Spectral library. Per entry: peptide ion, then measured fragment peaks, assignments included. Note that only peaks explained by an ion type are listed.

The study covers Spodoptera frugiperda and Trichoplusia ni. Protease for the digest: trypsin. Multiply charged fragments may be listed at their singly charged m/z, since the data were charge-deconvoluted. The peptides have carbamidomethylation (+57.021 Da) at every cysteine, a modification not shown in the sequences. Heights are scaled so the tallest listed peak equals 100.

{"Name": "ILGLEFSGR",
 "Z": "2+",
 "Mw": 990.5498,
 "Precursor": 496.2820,
 "mz": [112.087, 120.081, 143.118, 158.092, 171.113, 175.119, 199.180, 215.139, 227.175, 232.141, 243.133, 284.196, 300.156, 302.146, 319.171, 449.214, 466.240, 595.283, 708.366, 747.381, 748.366, 765.387, 878.472],
 "h": [1, 100, 4, 4, 4, 15, 26, 4, 8, 1, 4, 6, 2, 2, 2, 1, 9, 9, 3, 2, 2, 47, 11],
 "ion": ["imm R-NH3", "imm F", "int. LG-CO", "y1-NH3", "int. LG", "y1", "a2", "int. LE-CO", "b2", "y2", "int. LE", "b3", "int. GLE", "y3-NH3", "y3", "y4-NH3", "y4", "y5", "y6", "y7-H2O", "y7-NH3", "y7", "y8"]}
Probability correct: 0.99